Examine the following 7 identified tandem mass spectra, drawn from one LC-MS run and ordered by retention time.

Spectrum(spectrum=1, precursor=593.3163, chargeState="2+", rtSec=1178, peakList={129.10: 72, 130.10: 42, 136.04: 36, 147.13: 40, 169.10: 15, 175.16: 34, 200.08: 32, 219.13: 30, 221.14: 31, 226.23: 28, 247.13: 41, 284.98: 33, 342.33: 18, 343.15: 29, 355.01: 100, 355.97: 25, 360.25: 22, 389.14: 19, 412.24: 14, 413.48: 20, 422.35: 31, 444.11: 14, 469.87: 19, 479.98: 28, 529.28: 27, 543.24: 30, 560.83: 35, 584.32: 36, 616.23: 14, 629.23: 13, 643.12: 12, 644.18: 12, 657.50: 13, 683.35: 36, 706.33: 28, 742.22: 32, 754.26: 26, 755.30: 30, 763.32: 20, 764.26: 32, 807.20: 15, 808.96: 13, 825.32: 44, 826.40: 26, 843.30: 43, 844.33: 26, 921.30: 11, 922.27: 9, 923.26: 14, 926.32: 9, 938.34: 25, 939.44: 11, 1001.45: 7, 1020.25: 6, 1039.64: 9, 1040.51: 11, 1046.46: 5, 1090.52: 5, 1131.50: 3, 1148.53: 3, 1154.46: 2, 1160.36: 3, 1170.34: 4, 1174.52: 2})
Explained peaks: y1 +K at 147.13, y4 +TPV at 444.11, y5 +V at 543.24, y6 +Y at 706.33, y9 2+ +VDH at 529.28, b6 at 643.12, b7 +V at 742.22, y9-NH3 at 1040.51, b8-H2O at 825.32, a3 at 200.08, b2 or y1-H2O at 129.10, y3 or b4 at 343.15, y7 2+ or b8 2+ at 422.35, b5 or y8 2+ at 479.98, y7 or b8 at 843.30, b10 or y9-H2O at 1039.64, precursor-H2O 2+ at 584.32, immonium Y at 136.04, b8-H2O isotope at 826.40
Match: GAVDHYVTPVK (confident)

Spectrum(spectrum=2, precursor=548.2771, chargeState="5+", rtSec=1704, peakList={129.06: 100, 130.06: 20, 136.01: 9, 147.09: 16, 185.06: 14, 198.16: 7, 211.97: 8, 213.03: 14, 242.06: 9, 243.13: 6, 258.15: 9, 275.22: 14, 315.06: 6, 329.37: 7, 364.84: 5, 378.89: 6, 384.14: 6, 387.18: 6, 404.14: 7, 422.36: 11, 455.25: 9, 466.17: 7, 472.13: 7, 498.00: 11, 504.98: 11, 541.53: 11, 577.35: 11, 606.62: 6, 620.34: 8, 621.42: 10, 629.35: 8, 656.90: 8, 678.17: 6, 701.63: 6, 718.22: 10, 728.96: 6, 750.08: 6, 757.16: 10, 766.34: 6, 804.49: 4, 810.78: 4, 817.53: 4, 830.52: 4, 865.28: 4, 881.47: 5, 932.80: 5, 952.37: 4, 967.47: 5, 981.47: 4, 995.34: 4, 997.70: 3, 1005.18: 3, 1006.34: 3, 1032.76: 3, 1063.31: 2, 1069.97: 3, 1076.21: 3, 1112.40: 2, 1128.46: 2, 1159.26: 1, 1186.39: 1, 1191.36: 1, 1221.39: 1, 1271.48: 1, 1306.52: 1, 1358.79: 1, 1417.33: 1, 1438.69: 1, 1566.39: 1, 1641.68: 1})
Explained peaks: y1 +K at 147.09, y3 +PA at 315.06, y5 2+ +AQ at 258.15, y10 2+ at 455.25, y13 3+ +AQR at 422.36, y17 3+ at 577.35, y20 3+ +ADW at 701.63, b9 2+ at 504.98, y1-H2O at 129.06
Match: QQAPPNADWHISQAQRPGPSGAQPAK (probable)

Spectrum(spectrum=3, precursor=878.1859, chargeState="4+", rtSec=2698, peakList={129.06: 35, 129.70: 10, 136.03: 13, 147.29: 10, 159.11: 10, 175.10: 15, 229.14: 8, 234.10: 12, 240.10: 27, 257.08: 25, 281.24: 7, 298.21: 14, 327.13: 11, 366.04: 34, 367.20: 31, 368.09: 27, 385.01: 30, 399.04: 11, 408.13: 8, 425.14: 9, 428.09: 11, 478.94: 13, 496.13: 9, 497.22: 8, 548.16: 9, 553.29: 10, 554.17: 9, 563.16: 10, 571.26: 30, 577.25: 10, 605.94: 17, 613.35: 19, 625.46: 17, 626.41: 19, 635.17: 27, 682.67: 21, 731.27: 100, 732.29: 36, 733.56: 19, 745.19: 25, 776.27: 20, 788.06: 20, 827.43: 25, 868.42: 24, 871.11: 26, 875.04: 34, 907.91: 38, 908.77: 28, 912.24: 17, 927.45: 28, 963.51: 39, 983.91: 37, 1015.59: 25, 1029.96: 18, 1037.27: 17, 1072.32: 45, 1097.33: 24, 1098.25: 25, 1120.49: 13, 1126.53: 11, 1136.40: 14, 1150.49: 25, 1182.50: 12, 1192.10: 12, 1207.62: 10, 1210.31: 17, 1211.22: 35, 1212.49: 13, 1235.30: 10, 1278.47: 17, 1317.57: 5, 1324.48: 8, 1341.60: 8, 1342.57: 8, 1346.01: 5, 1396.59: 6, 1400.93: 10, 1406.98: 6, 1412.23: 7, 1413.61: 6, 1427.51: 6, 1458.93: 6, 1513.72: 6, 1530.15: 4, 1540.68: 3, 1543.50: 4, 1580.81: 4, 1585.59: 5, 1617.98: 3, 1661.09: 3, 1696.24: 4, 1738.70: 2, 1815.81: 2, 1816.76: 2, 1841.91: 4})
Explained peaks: y1 +R at 175.10, y6 at 731.27, y6 2+ at 366.04, y8 +PV at 927.45, y17 2+ at 907.91, y19 2+ +SQ at 1015.59, y20 2+ +L at 1072.32, y22 2+ +GV at 1150.49, y24 2+ +QQ at 1278.47, y25 2+ +Q at 1342.57, b2 +QQ at 257.08, b2 2+ at 129.06, b3 +Q at 385.01, b4 +W at 571.26, b6 +QQ at 827.43, b9 +QQQ at 1211.22, b2-NH3 at 240.10, b4-H2O at 553.29, a2 at 229.14, immonium W at 159.11, y6 isotope at 732.29
Match: QQQWQQQQQGVLSQPTQSQASTSPVPPPQHR (confident)

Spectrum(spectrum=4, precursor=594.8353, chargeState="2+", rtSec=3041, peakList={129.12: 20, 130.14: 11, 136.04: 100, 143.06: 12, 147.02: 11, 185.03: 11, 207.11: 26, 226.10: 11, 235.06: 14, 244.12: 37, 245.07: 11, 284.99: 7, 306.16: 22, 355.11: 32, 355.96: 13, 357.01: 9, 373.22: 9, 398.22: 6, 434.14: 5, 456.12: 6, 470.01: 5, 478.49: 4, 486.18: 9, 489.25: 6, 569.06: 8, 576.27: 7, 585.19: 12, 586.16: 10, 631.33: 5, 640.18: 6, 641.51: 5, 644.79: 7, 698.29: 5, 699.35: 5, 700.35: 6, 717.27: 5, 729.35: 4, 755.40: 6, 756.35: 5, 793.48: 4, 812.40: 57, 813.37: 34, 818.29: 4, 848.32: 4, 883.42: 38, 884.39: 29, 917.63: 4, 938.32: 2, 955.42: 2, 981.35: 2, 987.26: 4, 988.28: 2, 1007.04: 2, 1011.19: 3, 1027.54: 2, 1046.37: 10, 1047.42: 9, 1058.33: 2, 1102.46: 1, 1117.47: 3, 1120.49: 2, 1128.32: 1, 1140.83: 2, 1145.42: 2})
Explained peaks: y1 +K at 147.02, y2 +P at 244.12, y3 +E at 373.22, y4 +L at 486.18, y5 +V at 585.19, y6 +L at 698.29, y7 +G at 755.40, y8 +G at 812.40, y9 +A at 883.42, y10 +Y at 1046.37, y11 +A at 1117.47, b2 +AA at 143.06, b3 +Y at 306.16, b5 +AG at 434.14, y1-H2O at 129.12, y2-H2O at 226.10, y3-H2O at 355.11, a7 at 576.27, immonium Y at 136.04, y8 isotope at 813.37
Match: AAYAGGLVLEPK (confident)

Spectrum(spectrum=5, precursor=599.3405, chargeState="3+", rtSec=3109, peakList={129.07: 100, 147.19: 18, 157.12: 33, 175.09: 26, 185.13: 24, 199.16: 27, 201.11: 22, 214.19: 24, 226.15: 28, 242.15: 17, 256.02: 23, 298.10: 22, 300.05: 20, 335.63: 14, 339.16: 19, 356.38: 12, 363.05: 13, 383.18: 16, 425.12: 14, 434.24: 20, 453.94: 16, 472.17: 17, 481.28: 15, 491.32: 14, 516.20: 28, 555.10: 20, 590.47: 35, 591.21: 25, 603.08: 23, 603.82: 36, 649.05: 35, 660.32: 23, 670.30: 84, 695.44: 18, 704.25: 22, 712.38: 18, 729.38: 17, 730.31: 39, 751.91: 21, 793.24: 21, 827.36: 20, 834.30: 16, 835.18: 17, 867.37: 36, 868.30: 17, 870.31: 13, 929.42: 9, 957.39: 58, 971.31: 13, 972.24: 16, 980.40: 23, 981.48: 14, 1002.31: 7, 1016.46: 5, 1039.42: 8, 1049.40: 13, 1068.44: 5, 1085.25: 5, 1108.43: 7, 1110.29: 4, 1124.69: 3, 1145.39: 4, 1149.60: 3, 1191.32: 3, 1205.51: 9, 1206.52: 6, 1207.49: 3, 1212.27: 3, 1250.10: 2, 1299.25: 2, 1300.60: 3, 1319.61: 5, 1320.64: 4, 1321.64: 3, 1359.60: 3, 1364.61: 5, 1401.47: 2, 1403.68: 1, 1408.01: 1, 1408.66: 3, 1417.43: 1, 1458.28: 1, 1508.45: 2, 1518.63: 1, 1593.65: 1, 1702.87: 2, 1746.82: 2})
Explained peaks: y1 +R at 175.09, y4 +LVE at 516.20, y6 +TI at 730.31, y7 +H at 867.37, y7 2+ at 434.24, y8 +I at 980.40, y9 +Q at 1108.43, y9 2+ at 555.10, y10 +P at 1205.51, y10 2+ at 603.82, y12 2+ +SD at 704.25, y14 2+ +FL at 834.30, b5 at 591.21, b8 +PQI at 929.42, b9 3+ +H at 356.38, y1-H2O at 157.12, y6-H2O at 712.38, y7-H2O 2+ at 425.12, y12-H2O 2+ at 695.44, y13-H2O 2+ at 751.91, b6-H2O at 670.30, b9-NH3 at 1049.40, b10-H2O at 1149.60, y7 isotope at 868.30, y8 isotope at 981.48, y10 isotope at 1206.52
Match: KFLSDPQIHTILVER (confident)

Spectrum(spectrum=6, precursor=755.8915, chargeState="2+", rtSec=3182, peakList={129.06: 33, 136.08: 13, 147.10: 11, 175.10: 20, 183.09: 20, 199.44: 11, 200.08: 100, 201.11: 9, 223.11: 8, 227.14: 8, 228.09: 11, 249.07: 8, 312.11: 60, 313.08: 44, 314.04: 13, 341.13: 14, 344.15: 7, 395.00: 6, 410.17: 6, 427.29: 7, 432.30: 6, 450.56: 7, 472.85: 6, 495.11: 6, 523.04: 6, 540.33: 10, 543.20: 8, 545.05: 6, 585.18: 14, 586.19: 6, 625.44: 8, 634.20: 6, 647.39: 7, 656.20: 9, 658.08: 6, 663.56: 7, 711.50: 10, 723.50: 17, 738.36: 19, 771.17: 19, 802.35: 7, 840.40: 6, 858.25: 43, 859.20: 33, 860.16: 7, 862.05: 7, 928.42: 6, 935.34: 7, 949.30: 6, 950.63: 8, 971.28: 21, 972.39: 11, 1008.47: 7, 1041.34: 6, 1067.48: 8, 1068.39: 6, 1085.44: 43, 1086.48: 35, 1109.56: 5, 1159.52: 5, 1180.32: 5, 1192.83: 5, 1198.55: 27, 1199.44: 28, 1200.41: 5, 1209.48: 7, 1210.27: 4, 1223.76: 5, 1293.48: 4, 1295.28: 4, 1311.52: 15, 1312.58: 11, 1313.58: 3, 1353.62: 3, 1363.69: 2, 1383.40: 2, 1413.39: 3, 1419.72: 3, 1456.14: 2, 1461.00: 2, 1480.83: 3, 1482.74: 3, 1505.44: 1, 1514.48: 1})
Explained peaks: y1 +R at 175.10, y2 +H at 312.11, y3 +D at 427.29, y5 +SA at 585.18, y6 +W at 771.17, y7 +S at 858.25, y8 +I at 971.28, y9 +N at 1085.44, y9 2+ at 543.20, y10 +I at 1198.55, y11 +I at 1311.52, y11 2+ at 656.20, b2 +AQ at 200.08, b5 +IIN at 540.33, b11 at 1199.44, y3-NH3 at 410.17, y7-H2O at 840.40, y11-H2O at 1293.48, y12-H2O 2+ at 711.50, b2-NH3 at 183.09, b7-NH3 at 723.50, y5 isotope at 586.19, y8 isotope at 972.39, y9 isotope at 1086.48, b11 isotope at 1200.41, y11 isotope at 1312.58
Match: AQIINISWSADHR (confident)

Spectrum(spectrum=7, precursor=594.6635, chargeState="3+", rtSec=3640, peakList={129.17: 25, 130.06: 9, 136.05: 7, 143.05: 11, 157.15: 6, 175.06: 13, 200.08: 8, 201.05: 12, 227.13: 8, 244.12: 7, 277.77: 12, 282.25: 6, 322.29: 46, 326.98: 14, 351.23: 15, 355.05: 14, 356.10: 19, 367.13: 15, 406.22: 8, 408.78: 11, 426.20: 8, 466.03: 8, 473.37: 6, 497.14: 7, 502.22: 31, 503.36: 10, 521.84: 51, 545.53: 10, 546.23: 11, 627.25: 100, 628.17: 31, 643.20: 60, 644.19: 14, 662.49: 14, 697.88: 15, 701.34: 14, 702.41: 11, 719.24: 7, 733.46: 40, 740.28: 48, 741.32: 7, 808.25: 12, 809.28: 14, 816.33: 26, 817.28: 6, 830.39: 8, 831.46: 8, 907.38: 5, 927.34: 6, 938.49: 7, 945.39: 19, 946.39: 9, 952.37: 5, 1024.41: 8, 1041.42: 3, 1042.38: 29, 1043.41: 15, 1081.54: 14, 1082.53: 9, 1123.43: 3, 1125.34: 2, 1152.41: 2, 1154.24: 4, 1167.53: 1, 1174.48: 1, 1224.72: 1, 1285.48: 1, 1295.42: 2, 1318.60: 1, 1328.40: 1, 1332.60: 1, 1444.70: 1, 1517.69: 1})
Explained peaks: y1 +R at 175.06, y4 +DVI at 502.22, y6 +AK at 701.34, y6 2+ at 351.23, y7 +D at 816.33, y7 2+ at 408.78, y8 +E at 945.39, y8 2+ at 473.37, y9 +P at 1042.38, y9 2+ at 521.84, b3 2+ +RIE at 200.08, b5 +LD at 627.25, b6 +I at 740.28, b9 +PED at 1081.54, b10 +A at 1152.41, b12 3+ +KD at 466.03, y1-H2O at 157.15, y8-H2O at 927.34, y9-H2O at 1024.41, a8 at 938.49, y4 isotope at 503.36, b5 isotope at 628.17, b6 isotope at 741.32, y7 isotope at 817.28, y8 isotope at 946.39, y9 isotope at 1043.41, b9 isotope at 1082.53
Match: RIELDIPEDAKDVIR (confident)

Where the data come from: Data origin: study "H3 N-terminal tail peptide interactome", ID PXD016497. The biological material was derived from Xenopus laevis. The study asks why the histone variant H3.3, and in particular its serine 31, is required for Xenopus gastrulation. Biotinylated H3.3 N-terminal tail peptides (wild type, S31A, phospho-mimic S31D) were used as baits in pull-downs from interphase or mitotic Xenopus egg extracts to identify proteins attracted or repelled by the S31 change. Sample details: material: egg extract; extract: biotinylated H3.3 N-terminal tail peptide pull-down, streptavidin beads. Proteins were proteolysed with trypsin. How were the spectra acquired? On Orbitrap Fusion, using HCD. The fragment scans are low resolution (about ±0.5 m/z).